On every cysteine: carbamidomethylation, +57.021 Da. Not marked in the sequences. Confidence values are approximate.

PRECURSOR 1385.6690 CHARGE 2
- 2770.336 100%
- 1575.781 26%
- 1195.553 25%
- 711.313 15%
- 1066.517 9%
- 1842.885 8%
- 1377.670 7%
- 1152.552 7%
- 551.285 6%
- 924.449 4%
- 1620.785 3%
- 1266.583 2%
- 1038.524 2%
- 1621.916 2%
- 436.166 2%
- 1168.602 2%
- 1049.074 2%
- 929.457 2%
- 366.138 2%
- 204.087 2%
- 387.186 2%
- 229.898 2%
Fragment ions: 551.285 y4; 711.313 y5; 1266.583 y10; 1575.781 y13; 929.457 b8; 1066.517 b9; 1195.553 b10; 387.186 y3-NH3; 1038.524 a9; 2770.336 prec; 436.166 internal-CFQ
Assignment: CKPVN(-17.03)TFVHEPLVDVQNVCFQEK, probability 0.35
Neutral mass: 2769.323 Da

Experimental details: Source species: Homo sapiens. Sample conditions: material: cerebrospinal fluid. Protein cleavage by trypsin. Instrument used: Q Exactive. Multiply charged fragments may be listed at their singly charged m/z, since the data were charge-deconvoluted.